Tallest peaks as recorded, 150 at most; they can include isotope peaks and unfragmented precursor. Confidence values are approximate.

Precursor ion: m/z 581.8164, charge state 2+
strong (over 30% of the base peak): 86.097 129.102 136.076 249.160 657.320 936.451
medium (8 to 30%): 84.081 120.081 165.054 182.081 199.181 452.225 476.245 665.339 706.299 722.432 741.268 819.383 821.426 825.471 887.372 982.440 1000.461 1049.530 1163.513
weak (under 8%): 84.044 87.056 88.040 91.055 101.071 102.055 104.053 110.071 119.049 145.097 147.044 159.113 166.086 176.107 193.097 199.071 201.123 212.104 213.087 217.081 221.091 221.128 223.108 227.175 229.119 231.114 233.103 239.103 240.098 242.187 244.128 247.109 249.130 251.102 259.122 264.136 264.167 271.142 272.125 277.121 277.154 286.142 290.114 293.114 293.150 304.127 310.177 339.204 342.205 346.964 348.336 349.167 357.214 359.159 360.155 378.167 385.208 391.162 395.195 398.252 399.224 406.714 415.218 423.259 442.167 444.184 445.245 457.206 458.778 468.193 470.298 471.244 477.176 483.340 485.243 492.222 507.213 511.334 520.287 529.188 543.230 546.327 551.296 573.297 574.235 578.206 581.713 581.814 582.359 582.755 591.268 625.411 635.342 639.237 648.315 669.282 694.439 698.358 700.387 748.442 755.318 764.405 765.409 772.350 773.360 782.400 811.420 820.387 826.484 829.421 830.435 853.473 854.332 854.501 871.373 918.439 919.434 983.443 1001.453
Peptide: ILDGVNVGRGY (confidence 99%)
Elemental formula: C51H83N15O16
Calculated monoisotopic mass: 1161.6142 Da
Intensity explained: 43%
Cleavages seen: 9 of 10
Source protein: Supervillin (SVIL, O95425)
Residues: 1726-1736
Taxon: Homo sapiens
Residues whose order the peaks leave open: G8-R9
Explained peaks:
182.081  y1
239.103  y2
452.225  y4
551.296  y5
665.339  y6
764.405  y7
821.426  y8
936.451  y9
1049.530  y10
227.175  b2
342.205  b3
399.224  b4
221.091  y2-H2O
648.315  y6-NH3
918.439  y9-H2O
199.181  a2
573.297  precursor-NH3 2+
581.814  precursor 2+
201.123  LD-CO internal
229.119  LD internal
271.142  GVN internal
272.125  DGV internal
286.142  LDG internal
385.208  LDGV internal
86.097  imm(L/I)
87.056  imm(N)
88.040  imm(D)
136.076  imm(Y)
765.409  y7 iso1

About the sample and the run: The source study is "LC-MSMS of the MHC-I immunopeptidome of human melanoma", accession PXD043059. The sample was prepared from Homo sapiens. Experimental condition: extract: MHC class I immunoprecipitated peptides. No protease was used to prepare these peptides. Analysis was carried out on orbitrap.